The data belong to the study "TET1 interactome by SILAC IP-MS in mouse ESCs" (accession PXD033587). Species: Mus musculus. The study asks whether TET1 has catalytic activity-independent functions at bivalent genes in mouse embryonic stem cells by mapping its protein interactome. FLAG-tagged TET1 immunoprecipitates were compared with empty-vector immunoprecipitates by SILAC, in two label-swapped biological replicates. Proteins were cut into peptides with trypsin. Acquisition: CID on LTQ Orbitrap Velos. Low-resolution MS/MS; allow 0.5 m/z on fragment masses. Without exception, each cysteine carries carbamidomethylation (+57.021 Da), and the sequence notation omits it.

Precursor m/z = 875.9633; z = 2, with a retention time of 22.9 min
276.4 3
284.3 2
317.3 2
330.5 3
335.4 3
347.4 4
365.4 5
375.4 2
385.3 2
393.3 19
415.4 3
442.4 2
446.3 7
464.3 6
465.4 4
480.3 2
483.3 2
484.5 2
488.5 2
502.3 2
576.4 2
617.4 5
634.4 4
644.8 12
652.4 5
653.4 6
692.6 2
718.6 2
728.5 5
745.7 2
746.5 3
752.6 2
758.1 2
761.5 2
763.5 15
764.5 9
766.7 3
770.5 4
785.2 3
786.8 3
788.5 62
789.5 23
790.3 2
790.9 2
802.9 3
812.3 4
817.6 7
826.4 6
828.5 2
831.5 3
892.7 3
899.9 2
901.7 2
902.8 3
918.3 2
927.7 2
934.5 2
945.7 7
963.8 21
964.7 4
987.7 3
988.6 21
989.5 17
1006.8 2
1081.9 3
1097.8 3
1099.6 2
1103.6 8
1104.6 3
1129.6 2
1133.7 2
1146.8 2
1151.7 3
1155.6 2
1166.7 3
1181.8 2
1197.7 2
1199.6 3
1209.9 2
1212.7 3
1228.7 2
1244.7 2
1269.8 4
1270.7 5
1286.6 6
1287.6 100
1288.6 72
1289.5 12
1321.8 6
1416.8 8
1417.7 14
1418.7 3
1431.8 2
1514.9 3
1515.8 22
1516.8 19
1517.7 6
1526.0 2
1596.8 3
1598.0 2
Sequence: VK(+8)VEPSDSLPTCQFK(+8) (99%)
Modified residues: a heavy SILAC label on K2 and a heavy SILAC label on K15
Molecular formula: C64[13C]12H123N15[15N]4O25S
Precursor mass error: +10.2 ppm
Taxon: Mus musculus
Observed mass: 1749.912 Da
Residues whose order the peaks leave open: V1-K2, P5-S6, S8-L9, P10-C12, Q13-F14
Peak annotations: 284.3 y2-H2O, 317.3 b3-H2O, 335.4 b3, 446.3 b4-H2O, 644.8 y11 2+, 746.5 b7-NH3, 763.5 b7, 764.5 b7 isotope, 770.5 y6-H2O, 788.5 y6, 789.5 y6 isotope, 945.7 b9-H2O, 963.8 b9, 964.7 b9 isotope, 988.6 y8, 1103.6 y9, 1104.6 y9 isotope, 1270.7 y11-NH3, 1287.6 y11, 1288.6 y11 isotope, 1321.8 b12, 1416.8 y12, 1431.8 b13-H2O, 1515.8 y13, 1516.8 y13 isotope, 1596.8 b14, 1598.0 b14 isotope